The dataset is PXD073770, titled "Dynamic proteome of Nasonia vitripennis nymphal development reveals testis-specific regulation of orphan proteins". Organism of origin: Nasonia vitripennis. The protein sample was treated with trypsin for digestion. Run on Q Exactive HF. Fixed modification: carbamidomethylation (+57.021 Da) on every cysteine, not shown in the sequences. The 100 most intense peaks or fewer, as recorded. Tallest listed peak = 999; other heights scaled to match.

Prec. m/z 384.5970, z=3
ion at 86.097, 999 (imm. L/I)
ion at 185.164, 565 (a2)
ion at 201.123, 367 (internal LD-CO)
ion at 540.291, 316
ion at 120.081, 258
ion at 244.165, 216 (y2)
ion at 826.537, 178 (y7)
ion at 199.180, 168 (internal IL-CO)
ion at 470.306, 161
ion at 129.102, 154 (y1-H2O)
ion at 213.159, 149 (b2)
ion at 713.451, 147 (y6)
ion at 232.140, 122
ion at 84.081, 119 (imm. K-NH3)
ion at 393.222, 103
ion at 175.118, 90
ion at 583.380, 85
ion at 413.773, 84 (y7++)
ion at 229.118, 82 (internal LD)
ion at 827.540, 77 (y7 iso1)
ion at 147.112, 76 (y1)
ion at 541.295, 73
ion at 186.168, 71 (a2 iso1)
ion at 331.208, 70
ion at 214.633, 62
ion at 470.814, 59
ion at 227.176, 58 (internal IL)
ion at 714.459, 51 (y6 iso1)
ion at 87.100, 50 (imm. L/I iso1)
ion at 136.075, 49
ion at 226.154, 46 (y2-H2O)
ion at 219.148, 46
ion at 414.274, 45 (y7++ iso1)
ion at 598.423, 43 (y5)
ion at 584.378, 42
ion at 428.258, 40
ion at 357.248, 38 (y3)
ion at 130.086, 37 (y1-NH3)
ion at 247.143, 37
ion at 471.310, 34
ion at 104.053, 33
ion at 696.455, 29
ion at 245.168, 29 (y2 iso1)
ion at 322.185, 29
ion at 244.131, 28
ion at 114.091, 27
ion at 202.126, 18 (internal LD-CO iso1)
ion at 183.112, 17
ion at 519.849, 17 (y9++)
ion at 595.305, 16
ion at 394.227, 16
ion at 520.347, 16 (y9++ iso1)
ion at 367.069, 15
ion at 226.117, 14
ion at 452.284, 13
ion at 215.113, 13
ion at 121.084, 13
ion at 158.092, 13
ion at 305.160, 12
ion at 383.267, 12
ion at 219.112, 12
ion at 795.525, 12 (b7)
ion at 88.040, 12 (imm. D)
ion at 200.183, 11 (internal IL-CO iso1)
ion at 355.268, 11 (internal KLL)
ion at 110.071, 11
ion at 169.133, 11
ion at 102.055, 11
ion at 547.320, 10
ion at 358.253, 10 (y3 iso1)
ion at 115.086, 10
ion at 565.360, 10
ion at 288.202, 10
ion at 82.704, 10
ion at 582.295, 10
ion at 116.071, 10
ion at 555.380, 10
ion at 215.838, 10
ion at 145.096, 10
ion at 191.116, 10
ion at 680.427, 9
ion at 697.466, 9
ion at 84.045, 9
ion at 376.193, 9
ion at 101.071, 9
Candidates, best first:
1. LVILDKLLPK [very high]
Formula: C56H102N12O13
Calculated monoisotopic mass: 1150.7689 Da
Precursor mass error: +0.2 ppm
Explained intensity: 65%
Bonds covered: 8 of 9
Species: Nasonia vitripennis
Observed mass: 1150.769 Da